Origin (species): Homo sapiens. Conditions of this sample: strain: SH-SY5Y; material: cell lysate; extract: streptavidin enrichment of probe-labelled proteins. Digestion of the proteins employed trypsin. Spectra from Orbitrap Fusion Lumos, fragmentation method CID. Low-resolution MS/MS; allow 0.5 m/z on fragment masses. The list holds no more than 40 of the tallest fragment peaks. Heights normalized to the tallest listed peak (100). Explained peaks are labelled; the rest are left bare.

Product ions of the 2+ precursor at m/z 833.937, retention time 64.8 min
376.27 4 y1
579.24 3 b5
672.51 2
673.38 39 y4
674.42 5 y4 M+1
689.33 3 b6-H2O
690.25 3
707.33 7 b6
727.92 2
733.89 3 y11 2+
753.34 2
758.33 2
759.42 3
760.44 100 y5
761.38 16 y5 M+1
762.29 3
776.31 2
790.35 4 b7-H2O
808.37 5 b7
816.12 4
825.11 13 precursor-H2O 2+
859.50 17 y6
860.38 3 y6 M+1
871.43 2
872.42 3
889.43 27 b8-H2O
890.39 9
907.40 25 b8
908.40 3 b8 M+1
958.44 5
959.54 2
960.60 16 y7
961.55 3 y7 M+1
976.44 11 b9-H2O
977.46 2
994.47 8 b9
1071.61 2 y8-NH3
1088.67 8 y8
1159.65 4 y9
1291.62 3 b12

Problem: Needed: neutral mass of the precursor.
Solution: That works out to 1665.859 Da: (m/z − 1.00728) × 2.

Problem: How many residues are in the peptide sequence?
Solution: Its length is 13 residues.

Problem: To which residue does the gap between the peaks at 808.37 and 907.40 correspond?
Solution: The spacing of 99.03 matches valine (V), whose residue mass is 99.07.

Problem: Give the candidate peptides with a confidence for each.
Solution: LSC(+57.02)FAQTVSPAEK(+229.16) [very strong, 99%]

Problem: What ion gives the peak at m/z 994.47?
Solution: Peak m/z 994.47 -> b9: the first 9 residues (LSCFAQTVS), charge 1+.